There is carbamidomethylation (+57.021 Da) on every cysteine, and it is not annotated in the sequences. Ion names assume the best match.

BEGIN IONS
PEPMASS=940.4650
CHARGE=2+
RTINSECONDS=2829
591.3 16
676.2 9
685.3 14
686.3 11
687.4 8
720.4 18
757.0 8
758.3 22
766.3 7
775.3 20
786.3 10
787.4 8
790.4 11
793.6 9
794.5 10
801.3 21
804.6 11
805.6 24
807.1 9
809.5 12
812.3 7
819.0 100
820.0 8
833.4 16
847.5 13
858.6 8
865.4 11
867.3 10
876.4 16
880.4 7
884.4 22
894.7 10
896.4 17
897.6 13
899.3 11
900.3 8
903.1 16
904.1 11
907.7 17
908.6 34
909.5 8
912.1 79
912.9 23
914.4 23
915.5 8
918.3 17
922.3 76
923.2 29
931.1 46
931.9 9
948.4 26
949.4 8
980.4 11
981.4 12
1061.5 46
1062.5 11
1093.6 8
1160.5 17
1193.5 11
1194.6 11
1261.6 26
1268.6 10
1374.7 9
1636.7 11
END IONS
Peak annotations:
591.3 → y5+
720.4 → y6+ or b6+
801.3 → b7-H2O+
833.4 → y7+
914.4 → b8-H2O+
915.5 → b8-H2O+ 13C
931.1 → parent-H2O++
948.4 → y8+
949.4 → y8+ 13C
1061.5 → y9+
1062.5 → y9+ 13C
1160.5 → y10+ or b10+
1261.6 → y11+
1374.7 → y12+
ID: TQM[Oxidation]ELTVIDLESEISR - highly likely, 90%
PTMs: oxidation on M3
Bond coverage: 6 of 15
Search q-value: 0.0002
Precursor neutral mass: 1878.915 Da
Order not fixed by the main ion series: T1-E4, T6-V7, L10-E11, S12-R16

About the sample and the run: Precursors were fragmented using CID; instrument: Orbitrap Fusion ETD. Fragment m/z values are accurate only to about 0.5. The sample consists of synthetic peptides.